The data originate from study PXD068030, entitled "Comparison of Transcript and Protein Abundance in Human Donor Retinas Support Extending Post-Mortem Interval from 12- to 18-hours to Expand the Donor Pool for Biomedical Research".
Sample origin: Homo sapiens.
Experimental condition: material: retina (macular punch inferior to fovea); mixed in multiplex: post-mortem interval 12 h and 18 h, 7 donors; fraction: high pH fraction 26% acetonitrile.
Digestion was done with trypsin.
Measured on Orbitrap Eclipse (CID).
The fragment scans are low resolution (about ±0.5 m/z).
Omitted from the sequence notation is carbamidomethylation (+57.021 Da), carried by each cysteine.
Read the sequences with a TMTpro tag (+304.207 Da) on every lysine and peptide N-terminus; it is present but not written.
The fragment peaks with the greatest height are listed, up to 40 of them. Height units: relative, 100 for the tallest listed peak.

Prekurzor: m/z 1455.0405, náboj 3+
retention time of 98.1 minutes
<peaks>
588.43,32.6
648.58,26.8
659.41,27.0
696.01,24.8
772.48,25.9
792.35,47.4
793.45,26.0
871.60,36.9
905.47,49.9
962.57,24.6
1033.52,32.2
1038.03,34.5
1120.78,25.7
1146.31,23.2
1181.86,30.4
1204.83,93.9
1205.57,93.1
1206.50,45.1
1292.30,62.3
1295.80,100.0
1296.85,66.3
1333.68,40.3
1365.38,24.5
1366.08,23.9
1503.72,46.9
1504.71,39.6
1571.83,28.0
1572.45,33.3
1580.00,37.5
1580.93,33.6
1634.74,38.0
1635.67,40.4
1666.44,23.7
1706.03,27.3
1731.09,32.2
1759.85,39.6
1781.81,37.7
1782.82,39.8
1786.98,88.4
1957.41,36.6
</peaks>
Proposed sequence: NEEDIGAGDQGLMFGYATDETEECMPLTIVLAHK (99%)
PTMs: only the fixed ones; Precursor error: +0.1 ppm; Intensity explained: 67%; Cleavages seen: 18 of 33; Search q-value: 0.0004; Protein match: S-adenosylmethionine synthase isoform type-2 (MAT2A, P31153); Residues: 126-159; Order not fixed by the main ion series: N1-D4, G8-D9, G15-Y16, T18-D19, E20-M25, P26-I29, H33-K34
Peak annotations:
<peaks>
588.43,32.6 = y2
648.58,26.8 = y9++
659.41,27.0 = y3
696.01,24.8 = b11++
772.48,25.9 = y4
792.35,47.4 = b4
793.45,26.0 = b4 M+1
871.60,36.9 = y5
905.47,49.9 = b5
962.57,24.6 = b6
1033.52,32.2 = b7
1038.03,34.5 = y15++
1120.78,25.7 = unknown
1146.31,23.2 = y17++
1181.86,30.4 = y18++
1204.83,93.9 = unknown
1205.57,93.1 = b9
1206.50,45.1 = b9 M+1
1292.30,62.3 = unknown
1295.80,100.0 = y9
1296.85,66.3 = y9 M+1
1333.68,40.3 = b10
1365.38,24.5 = y21++
1366.08,23.9 = unknown
1503.72,46.9 = b12
1504.71,39.6 = b12 M+1
1571.83,28.0 = unknown
1572.45,33.3 = unknown
1580.00,37.5 = y25++
1580.93,33.6 = unknown
1634.74,38.0 = b13
1635.67,40.4 = b13 M+1
1666.44,23.7 = unknown
1706.03,27.3 = unknown
1731.09,32.2 = unknown
1759.85,39.6 = unknown
1781.81,37.7 = b14
1782.82,39.8 = b14 M+1
1786.98,88.4 = unknown
1957.41,36.6 = unknown
</peaks>